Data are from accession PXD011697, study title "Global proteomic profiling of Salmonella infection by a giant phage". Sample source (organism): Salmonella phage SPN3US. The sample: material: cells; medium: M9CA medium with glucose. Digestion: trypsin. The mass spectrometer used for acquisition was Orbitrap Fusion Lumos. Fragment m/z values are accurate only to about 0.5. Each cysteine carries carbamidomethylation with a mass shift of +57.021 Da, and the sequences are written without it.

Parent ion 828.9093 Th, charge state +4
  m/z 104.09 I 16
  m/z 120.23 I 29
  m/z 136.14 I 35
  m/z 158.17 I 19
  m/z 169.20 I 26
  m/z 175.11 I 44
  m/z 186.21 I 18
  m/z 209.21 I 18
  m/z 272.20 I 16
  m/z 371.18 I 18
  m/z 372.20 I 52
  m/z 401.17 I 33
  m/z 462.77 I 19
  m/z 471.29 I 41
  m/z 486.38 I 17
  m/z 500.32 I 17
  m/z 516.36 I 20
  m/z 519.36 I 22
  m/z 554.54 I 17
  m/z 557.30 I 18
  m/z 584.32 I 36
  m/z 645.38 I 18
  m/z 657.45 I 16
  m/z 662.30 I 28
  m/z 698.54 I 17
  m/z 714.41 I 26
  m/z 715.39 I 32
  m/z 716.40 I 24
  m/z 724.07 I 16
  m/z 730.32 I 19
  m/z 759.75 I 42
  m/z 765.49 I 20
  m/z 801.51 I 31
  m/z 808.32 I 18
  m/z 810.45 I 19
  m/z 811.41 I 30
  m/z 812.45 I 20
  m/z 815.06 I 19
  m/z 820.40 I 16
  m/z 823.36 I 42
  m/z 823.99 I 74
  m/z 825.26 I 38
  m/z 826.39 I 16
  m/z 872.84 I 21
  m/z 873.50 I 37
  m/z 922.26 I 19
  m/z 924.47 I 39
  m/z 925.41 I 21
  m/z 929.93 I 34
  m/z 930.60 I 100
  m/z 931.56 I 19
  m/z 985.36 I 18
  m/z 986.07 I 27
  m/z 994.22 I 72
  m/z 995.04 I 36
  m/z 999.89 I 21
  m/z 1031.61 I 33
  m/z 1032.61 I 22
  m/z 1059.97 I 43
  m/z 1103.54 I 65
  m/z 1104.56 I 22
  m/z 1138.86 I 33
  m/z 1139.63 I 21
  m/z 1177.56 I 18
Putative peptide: NASM[Oxidation]LEYVIASMQNVQALRPFLEQCIDR [0.99]
PTMs: oxidation on M4 | Molecular formula: C142H230N40O45S3 | Calculated mass: 3311.6101 Da | Intensity explained: 38% | Bonds covered: 14 of 27 | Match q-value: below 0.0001 | Protein: Putative virion structural protein 5 (SPN3US_0051, G5DEE4) | Residues: 80-107 | Protein's organism: Salmonella phage | Observed mass: 3311.608 Da
Peak labels:
104.09: M immonium
120.23: F immonium
136.14: Y immonium
158.17: a2 or y1-NH3
175.11: y1
186.21: b2
272.20: y2-H2O
662.30: b6
724.07: y11 2+
759.75: y19 3+ or y12 2+
808.32: b7-NH3
820.40: y6
825.26: b7
826.39: b7 isotope
872.84: y14 2+
924.47: b8
925.41: b8 isotope
929.93: y15 2+
994.22: y16 2+
1059.97: y17 2+
1103.54: y18 2+
1138.86: y19 2+
1177.56: y9